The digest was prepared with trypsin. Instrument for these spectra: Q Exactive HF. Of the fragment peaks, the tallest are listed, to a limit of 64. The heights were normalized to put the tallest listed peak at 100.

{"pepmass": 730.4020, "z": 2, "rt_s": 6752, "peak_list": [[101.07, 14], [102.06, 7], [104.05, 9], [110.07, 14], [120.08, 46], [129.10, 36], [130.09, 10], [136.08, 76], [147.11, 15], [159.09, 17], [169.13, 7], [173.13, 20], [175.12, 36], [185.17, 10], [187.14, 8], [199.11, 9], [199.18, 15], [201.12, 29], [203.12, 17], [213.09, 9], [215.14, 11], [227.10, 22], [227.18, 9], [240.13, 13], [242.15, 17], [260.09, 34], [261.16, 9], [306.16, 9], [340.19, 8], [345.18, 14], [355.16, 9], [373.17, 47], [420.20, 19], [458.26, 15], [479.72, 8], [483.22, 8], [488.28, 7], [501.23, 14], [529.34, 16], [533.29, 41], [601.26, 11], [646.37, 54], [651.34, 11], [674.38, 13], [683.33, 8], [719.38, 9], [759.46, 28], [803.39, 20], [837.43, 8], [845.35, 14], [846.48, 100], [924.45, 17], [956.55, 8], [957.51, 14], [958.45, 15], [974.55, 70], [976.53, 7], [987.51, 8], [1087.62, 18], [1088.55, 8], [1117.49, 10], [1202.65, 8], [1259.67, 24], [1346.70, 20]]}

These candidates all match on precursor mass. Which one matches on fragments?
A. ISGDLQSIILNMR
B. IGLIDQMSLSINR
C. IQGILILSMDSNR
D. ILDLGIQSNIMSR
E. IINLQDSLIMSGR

(A)
Ion matches (b and y): 14 for A, 2 for B, 3 for C, 3 for D and 3 for E.

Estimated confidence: almost certain, 99%
Annotated peaks: 101.07: imm. Q | 104.05: imm. M | 173.13: a2 | 175.12: y1 | 199.18: int(II-CO) | 201.12: b2 | 227.18: int(II) | 240.13: b3-H2O | 242.15: int(LQ) | 260.09: int(SGD) | 306.16: y2 | 345.18: a4 | 355.16: b4-H2O | 373.17: b4 | 420.20: y3 | 533.29: y4 | 646.37: y5 | 683.33: b7-H2O | 759.46: y6 | 846.48: y7 | 956.55: y8-H2O | 957.51: y8-NH3 | 974.55: y8 | 1087.62: y9 | 1202.65: y10 | 1259.67: y11 | 1346.70: y12